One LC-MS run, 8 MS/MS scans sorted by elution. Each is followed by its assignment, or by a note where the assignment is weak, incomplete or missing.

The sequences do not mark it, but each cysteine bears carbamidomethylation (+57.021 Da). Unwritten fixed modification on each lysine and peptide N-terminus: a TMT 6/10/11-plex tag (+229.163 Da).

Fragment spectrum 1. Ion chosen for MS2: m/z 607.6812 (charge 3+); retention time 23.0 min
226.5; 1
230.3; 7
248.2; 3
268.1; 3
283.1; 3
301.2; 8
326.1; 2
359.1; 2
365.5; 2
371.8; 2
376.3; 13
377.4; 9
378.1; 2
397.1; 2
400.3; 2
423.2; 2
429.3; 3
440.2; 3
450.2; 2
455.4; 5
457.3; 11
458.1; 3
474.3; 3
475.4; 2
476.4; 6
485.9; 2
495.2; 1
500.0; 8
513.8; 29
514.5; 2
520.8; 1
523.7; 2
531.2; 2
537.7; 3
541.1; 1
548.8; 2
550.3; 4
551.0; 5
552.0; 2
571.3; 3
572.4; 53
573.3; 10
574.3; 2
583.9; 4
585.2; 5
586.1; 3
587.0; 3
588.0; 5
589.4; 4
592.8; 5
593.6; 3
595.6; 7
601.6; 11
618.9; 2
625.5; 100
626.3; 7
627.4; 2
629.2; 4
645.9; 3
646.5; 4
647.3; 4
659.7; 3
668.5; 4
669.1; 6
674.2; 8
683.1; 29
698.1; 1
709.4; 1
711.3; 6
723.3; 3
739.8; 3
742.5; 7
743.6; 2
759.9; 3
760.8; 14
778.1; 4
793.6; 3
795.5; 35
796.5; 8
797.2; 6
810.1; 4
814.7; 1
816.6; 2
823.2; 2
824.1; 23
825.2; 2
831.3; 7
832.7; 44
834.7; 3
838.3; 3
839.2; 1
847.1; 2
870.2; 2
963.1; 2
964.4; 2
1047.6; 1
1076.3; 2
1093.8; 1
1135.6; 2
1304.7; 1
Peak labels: 585.2 y6, 795.5 y8 +PL, 476.4 y9++ +R, 625.5 y12++ +GIQ, 760.8 y15++ +VGN[Deamidated], 301.2 b1 +A, 400.3 b2 +V, 572.4 b4 +GN[Deamidated], 742.5 b6 +GI, 513.8 b8++ +QR, 618.9 b10++ +PL, 824.1 b15++, 429.3 a3, 457.3 y4 or b3, 683.1 y13++ or b12++, 601.6 precursor-H2O+++, 573.3 b4 M+1, 743.6 b6 M+1, 796.5 y8 M+1
Matches:
1. AVGN[Deamidated]GIQRPLGAPGQR (0.98)
PTMs: deamidation on N4
Calculated monoisotopic mass: 1820.0220 Da
Share of listed intensity explained: 54%
Cleavages seen: 8 of 15

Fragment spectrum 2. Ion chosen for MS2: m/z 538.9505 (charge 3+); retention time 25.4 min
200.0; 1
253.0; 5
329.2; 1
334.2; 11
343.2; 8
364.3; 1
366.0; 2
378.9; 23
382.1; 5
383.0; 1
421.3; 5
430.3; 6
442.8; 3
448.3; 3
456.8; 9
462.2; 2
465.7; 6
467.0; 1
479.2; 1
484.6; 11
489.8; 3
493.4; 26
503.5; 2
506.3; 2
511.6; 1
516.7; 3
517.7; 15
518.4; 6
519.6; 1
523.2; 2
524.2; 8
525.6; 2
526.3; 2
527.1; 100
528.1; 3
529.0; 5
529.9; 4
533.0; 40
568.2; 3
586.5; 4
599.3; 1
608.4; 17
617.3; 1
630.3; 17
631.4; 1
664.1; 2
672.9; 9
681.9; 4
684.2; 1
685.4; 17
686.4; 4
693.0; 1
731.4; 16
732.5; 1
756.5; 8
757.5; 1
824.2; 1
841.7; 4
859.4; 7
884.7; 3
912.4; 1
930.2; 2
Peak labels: 253.0 y2 +PH, 382.1 y3 +E, 529.0 y4 +M[Oxidation], 630.3 y5 +T, 731.4 y6 +T, 859.4 y7 +Q, 430.3 y7++, 465.7 y8++ +A, 586.5 b4, 685.4 b5 +V, 343.2 b5++, 756.5 b6 +A, 378.9 b6++, 884.7 b7 +Q, 442.8 b7++, 493.4 b8++ +T, 681.9 b11++ +TM[Oxidation]E, 456.8 y8-H2O++, 484.6 b8-H2O++, 608.4 b10-H2O++, 672.9 b11-H2O++, 533.0 precursor-H2O+++, 383.0 y3 M+1, 631.4 y5 M+1, 686.4 b5 M+1, 732.5 y6 M+1, 757.5 b6 M+1
Matches:
1. VGVTVAQTTM[Oxidation]EPH (0.99)
PTMs: oxidation on M10
Calculated monoisotopic mass: 1613.8286 Da
Share of listed intensity explained: 56%
Cleavages seen: 8 of 12

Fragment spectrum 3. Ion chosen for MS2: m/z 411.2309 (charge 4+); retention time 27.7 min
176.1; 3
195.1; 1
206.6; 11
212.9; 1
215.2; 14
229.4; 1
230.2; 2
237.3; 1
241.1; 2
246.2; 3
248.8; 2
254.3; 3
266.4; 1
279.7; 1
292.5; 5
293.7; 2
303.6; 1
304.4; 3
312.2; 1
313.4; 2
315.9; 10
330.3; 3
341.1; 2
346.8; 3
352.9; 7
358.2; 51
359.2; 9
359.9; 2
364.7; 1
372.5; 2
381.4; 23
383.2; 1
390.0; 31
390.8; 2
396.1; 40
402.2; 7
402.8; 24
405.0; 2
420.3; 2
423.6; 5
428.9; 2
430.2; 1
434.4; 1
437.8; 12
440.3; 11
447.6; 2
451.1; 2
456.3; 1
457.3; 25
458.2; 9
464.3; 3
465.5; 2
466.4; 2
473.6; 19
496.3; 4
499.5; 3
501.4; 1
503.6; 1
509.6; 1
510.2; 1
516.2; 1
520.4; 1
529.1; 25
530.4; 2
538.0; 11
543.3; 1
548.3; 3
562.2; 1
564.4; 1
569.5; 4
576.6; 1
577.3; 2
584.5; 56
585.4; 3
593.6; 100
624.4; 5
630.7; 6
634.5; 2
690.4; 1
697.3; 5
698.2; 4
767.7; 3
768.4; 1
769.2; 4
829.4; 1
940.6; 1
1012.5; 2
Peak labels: 246.2 y2 +AR, 496.3 y4 +LH, 624.4 y5 +Q, 381.4 y6++ +H, 437.8 y7++ +L, 473.6 y8++ +A, 315.9 y8+++, 529.1 y9++ +E[Dehydrated], 593.6 y10++ +E, 396.1 y10+++, 358.2 b1 +Q, 457.3 b2 +V, 697.3 b4 +EE[Dehydrated], 584.5 y10-H2O++, 390.0 y10-H2O+++, 440.3 b2-NH3, 330.3 a1, 359.2 b1 M+1, 458.2 b2 M+1
Matches:
1. QVEE[Dehydrated]ALHQLHAR (0.70)
2. QVE[Dehydrated]EALHQLHAR (0.20)
Same sequence; the site is what is uncertain.

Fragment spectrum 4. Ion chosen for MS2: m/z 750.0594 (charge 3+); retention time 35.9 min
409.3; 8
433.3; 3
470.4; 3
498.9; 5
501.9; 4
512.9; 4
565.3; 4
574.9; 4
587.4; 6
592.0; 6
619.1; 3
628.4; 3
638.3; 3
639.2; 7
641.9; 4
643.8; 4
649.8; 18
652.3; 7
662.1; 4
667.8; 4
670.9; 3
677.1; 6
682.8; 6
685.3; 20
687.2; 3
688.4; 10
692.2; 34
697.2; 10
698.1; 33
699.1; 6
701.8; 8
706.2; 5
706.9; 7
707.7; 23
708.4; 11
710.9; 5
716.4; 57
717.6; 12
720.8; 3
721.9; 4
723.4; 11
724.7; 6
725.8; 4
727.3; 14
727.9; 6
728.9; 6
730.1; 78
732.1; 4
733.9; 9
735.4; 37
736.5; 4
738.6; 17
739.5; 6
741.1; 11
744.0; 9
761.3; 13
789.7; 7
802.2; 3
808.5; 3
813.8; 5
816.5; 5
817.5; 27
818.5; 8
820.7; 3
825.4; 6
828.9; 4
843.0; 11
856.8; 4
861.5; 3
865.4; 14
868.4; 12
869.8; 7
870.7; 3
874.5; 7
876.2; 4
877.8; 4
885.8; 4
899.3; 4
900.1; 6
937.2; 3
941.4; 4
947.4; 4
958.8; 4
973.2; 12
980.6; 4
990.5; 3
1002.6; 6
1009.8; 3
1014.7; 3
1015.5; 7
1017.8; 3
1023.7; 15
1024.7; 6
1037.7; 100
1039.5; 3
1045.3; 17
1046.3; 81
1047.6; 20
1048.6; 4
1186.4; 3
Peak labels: nothing assigned
Matches: unassigned

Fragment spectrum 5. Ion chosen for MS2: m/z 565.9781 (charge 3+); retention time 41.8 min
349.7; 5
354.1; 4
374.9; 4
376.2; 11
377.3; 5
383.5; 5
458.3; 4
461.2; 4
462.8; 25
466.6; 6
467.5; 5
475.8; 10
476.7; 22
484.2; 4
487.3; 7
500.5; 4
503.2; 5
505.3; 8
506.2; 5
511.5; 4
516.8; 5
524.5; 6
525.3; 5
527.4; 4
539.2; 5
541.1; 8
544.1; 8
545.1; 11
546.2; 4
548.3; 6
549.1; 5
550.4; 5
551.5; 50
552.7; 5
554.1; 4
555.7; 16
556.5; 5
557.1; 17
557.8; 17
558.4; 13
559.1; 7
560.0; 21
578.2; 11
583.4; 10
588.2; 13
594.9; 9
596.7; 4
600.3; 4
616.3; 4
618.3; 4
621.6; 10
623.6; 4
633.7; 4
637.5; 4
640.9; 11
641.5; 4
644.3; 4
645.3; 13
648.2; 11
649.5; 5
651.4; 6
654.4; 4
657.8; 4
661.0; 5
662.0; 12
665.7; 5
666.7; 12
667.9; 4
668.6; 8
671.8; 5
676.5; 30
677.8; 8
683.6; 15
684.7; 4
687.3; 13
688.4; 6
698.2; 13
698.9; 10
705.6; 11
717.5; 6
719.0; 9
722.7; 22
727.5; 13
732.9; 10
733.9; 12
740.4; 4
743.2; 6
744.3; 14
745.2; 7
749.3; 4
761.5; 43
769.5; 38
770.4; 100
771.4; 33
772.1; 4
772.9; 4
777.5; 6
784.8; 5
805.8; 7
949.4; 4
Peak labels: 503.2 y5, 616.3 y6 +I, 505.3 y10++, 698.2 y14++, 487.3 b3 +ASV, 588.2 b4 +T, 687.3 b5 +V, 640.9 b11++, 676.5 b12++ +A, 732.9 b13++ +I, 761.5 b14++ +G, 476.7 y9++ or b8++, 744.3 y7 or b6, 560.0 precursor-H2O+++, 688.4 b5 M+1
Matches:
1. ASVTVGGEQISAIGR + a sodium ion in place of a proton (+21.982 Da) (site open) (0.40)

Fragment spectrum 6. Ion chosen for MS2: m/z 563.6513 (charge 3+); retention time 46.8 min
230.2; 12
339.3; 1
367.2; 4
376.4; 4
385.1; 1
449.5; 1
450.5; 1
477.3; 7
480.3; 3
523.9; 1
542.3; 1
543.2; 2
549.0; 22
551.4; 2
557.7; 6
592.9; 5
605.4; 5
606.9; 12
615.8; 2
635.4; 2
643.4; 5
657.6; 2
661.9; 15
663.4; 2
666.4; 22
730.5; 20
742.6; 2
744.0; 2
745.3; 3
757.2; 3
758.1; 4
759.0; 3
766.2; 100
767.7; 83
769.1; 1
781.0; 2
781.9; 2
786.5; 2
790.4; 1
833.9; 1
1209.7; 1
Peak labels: nothing assigned
Matches: unknown

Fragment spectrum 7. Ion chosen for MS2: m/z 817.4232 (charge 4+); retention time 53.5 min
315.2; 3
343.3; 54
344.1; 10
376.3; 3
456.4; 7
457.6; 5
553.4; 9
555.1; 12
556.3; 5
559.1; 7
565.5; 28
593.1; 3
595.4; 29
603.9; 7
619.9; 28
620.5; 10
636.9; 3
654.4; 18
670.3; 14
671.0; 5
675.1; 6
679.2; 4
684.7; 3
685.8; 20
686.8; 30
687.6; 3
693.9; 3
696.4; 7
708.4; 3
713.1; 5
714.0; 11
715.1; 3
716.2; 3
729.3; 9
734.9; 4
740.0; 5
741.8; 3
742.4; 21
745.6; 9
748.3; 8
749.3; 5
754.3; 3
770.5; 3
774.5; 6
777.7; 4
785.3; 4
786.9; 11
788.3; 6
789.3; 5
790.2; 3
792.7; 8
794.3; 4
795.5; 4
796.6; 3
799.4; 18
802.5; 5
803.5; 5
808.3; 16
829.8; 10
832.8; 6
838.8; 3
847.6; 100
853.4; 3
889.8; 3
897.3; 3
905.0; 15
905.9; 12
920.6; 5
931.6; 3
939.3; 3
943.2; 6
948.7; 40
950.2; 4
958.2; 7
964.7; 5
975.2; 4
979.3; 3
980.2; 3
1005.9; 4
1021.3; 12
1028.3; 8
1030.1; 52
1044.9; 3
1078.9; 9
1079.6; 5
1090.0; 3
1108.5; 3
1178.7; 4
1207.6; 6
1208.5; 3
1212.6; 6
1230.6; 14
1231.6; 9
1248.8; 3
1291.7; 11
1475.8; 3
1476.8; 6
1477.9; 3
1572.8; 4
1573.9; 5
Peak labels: 376.3 y1 +K, 619.9 y11++, 670.3 y12++ +T, 742.4 y14++ +GS, 847.6 y16++ +PL, 565.5 y16+++, 905.0 y17++ +D, 948.7 y18++ +S, 1030.1 y19++ +Y, 1079.6 y20++ +V, 343.3 b1 +I, 1108.5 b9, 1207.6 b10 +V, 685.8 b11++ +Y, 1572.8 b13 +SD, 786.9 b13++, 920.6 b16++ +PLG, 315.2 a1, 1021.3 y19-H2O++ or b8, 1208.5 b10 M+1
Matches:
1. IPPGPSQDSVYSDPLGSTPAGAGEGVHSK at M+1 (0.99)
PTMs: only the fixed ones
Calculated monoisotopic mass: 3264.6668 Da
Share of listed intensity explained: 45%
Cleavages seen: 11 of 28

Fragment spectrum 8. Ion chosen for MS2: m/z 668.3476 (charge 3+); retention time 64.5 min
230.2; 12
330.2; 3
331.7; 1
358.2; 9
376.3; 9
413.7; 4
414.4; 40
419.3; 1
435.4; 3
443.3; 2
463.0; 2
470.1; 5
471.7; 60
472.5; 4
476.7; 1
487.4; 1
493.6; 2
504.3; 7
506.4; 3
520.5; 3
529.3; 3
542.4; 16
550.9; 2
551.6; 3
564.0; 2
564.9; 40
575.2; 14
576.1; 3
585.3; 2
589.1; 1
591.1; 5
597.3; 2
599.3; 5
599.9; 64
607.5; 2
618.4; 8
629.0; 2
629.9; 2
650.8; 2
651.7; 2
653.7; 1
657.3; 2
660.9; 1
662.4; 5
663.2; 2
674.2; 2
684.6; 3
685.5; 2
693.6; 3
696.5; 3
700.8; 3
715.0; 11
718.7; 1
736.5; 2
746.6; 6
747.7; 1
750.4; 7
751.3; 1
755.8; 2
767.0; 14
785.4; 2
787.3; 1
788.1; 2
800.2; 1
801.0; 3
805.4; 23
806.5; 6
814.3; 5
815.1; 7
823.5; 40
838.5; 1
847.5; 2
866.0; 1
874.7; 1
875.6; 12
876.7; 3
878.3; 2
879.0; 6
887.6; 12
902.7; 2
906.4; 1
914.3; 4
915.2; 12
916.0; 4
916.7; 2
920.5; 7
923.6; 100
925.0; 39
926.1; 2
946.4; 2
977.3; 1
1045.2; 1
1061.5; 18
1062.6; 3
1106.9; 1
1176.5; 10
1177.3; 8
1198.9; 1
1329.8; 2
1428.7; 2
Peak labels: 376.3 y1 +K, 504.3 y2 +Q, 575.2 y3 +A, 805.4 y5 +MV, 471.7 y6++ +D[Cation:Na], 529.3 y7++ +D, 564.9 y8++ +A, 767.0 y11++ +FQE, 823.5 y12++ +I, 358.2 b1 +Q, 618.4 b3 +IF, 746.6 b4 +Q, 875.6 b5 +E, 1061.5 b7 +AD, 599.9 b8++ +D[Cation:Na], 715.0 b10++ +MV, 750.4 b11++ +A, 330.2 a1, 576.1 y3 M+1, 747.7 b4 M+1, 806.5 y5 M+1, 876.7 b5 M+1, 1062.6 b7 M+1
Matches:
1. QIFQEADDMVAQK, carrying a sodium ion in place of a proton (+21.982 Da) at an undetermined site (0.90)

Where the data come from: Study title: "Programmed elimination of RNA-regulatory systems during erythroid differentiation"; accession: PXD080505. Organisms in this study: Homo sapiens and Mus musculus. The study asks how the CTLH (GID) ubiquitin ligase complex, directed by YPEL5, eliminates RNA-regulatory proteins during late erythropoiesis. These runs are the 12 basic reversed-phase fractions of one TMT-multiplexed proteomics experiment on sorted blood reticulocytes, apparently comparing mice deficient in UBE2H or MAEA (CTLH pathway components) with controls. Sample details: material: sorted blood reticulocytes; method: TMT multiplexed, SPS-MS3 with FAIMS; fraction: BPRP fraction 03. The enzyme used for digestion was trypsin. Fragmentation | CID. Fragment tolerance: 0.5 m/z.